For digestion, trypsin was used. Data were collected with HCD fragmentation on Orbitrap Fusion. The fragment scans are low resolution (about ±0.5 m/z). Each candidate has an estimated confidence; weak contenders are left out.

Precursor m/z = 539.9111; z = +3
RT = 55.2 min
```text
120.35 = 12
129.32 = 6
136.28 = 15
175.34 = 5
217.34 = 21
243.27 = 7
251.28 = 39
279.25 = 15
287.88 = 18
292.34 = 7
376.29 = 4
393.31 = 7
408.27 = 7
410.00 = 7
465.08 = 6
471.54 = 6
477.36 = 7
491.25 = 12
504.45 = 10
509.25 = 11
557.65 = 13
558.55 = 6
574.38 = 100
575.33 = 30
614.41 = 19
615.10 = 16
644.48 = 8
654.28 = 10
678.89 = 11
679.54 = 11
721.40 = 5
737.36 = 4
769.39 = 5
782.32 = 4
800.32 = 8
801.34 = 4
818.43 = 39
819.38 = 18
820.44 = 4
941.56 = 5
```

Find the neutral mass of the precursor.
The value is 1616.711 Da, the product of (m/z − 1.00728) and 3.

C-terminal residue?
Arginine (R)

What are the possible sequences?
DYETYQPFPNSTR
Probability: 0.99

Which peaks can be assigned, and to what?
136.28 imm(Y), 251.28 a2, 279.25 b2, 287.88 y5++, 408.27 b3, 410.00 y7++, 477.36 y4, 491.25 b4-H2O, 509.25 b4, 574.38 y5, 575.33 y5 isotope, 654.28 b5-H2O, 721.40 y6, 782.32 b6-H2O, 800.32 b6, 801.34 b6 isotope, 818.43 y7, 819.38 y7 isotope

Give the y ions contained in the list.
y4, y5, y6 and y7.

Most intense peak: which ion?
The peak at m/z 574.38 is y5: the last 5 residues (PNSTR), charge 1+.

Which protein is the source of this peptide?
Catenin delta-2 (Ctnnd2, O35927), residues 1175 to 1187.